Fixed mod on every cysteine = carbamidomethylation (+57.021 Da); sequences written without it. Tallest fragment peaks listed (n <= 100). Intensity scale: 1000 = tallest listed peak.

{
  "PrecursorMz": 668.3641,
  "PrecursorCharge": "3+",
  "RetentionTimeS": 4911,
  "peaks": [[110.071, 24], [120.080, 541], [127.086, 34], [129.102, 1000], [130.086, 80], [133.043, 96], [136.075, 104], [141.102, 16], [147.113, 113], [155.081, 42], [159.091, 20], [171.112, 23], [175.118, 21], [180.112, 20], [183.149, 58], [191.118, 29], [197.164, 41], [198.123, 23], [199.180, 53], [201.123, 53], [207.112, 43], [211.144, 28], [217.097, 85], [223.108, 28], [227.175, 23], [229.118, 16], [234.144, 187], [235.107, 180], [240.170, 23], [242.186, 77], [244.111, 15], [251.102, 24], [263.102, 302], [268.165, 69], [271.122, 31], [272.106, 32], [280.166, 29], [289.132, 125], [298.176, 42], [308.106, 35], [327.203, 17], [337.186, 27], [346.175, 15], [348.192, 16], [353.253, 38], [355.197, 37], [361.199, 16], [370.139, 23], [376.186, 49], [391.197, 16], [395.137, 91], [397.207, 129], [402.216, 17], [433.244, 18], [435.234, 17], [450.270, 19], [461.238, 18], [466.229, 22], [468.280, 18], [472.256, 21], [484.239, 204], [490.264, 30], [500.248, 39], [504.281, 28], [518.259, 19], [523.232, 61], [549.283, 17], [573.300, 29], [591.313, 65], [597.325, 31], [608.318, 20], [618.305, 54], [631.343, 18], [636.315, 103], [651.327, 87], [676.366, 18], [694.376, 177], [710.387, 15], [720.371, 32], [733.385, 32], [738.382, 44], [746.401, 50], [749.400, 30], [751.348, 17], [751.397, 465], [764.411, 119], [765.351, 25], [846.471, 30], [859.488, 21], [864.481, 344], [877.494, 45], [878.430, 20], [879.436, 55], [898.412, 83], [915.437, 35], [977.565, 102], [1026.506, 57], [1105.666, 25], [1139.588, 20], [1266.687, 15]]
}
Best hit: FDIKSFCKILGPLSYSK (confident, 99%)
Calculated monoisotopic mass: 2002.0598 Da
Precursor mass error: +5.3 ppm
Intensity explained: 79%
Bond coverage: 15 of 16
Assigned peaks: 147.113 y1 +K; 234.144 y2 +S; 397.207 y3 +Y; 484.239 y4 +S; 597.325 y5 +L; 694.376 y6 +P; 751.397 y7 +G; 864.481 y8 +L; 977.565 y9 +I; 1105.666 y10 +K; 263.102 b2 +FD; 376.186 b3 +I; 504.281 b4 +K; 591.313 b5 +S; 738.382 b6 +F; 898.412 b7 +C; 1026.506 b8 +K; 1139.588 b9 +I; 129.102 y1-H2O; 130.086 y1-NH3; 466.229 y4-H2O; 676.366 y6-H2O; 733.385 y7-H2O; 846.471 y8-H2O; 573.300 b5-H2O; 720.371 b6-H2O; 235.107 a2; 348.192 a3; 710.387 a6; 127.086 internal GP-CO; 155.081 internal GP; 171.112 internal LG; 183.149 internal PL-CO; 199.180 internal IL-CO; 201.123 internal LS; 211.144 internal PL; 223.108 internal SY-CO; 227.175 internal IL; 229.118 internal DI; 242.186 internal IK; 251.102 internal SY; 268.165 internal LGP; 280.166 internal PLS-H2O; 289.132 internal CK; 298.176 internal PLS; 308.106 internal FC; 355.197 internal GPLS; 395.137 internal SFC; 402.216 internal CKI; 461.238 internal PLSY; 523.232 internal KSFC; 549.283 internal FCKI; 120.080 imm(F); 133.043 imm(C(cam)); 136.075 imm(Y)

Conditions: Species: Homo sapiens. Conditions of this sample: clinical group: histologically normal; time: adult; material: rectum; extract: basic reversed-phase peptide fractionation; method: basic reversed-phase fractionation, LTQ Orbitrap Elite; fraction: 19. Proteolysis was carried out with trypsin. The experiment used HCD for fragmentation.